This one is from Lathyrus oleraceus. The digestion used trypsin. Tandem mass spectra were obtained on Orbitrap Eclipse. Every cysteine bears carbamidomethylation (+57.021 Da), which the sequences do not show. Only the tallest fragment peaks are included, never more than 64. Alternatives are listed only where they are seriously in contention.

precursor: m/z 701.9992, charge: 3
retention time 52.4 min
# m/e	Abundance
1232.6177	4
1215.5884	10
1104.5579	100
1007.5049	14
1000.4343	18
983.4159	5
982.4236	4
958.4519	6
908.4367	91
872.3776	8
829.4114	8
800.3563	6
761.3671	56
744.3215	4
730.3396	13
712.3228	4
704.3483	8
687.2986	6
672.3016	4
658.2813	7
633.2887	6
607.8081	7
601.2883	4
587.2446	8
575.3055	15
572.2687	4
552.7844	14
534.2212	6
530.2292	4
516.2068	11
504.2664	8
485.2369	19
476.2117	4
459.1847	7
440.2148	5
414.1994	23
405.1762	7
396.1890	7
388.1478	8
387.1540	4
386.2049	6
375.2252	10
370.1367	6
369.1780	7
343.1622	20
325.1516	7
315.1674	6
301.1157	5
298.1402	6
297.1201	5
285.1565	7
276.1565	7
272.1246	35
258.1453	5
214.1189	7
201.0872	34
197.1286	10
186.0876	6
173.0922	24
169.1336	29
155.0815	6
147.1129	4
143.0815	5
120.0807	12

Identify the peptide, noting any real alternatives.
AEAAAASDGQQPVFGEAEVEK 99%

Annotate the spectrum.
  1104.5579 y10
  908.4367 y8
  761.3671 y7
  272.1246 b3
  201.0872 b2
  169.1336 internal PV-CO
  173.0922 a2
  414.1994 b5
  343.1622 b4
  485.2369 b6
  1000.4343 b11
  575.3055 y5
  1007.5049 y9
  552.7844 y10^2+
  120.0807 F immonium
  1215.5884 y11-NH3
  197.1286 internal PV
  375.2252 y3
  872.3776 b10
  704.3483 y6
  388.1478 internal SDGQ
  504.2664 y4
  285.1565 internal AAAA
  214.1189 internal AAA
  607.8081 y11-H2O^2+
  276.1565 y2
  405.1762 internal FGEA
  396.1890 b5-H2O
  325.1516 b4-H2O
  687.2986 b8
  386.2049 a5
  186.0876 internal GQ
  315.1674 a4
  301.1157 internal DGQ
  983.4159 b11-NH3
  143.0815 internal AA
  258.1453 y2-H2O
  572.2687 b7
  744.3215 b9
  982.4236 b11-H2O
  387.1540 internal GEAE
  147.1129 y1
  1232.6177 y11

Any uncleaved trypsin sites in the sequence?
There are none.

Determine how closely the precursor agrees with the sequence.
The m/z calculates to 701.9992, so the error is +0.1 ppm.

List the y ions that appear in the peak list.
y1, y2, y3, y4, y5, y6, y7, y8, y9, y10 and y11.

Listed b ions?
b2, b3, b4, b5, b6, b7, b8, b9, b10 and b11.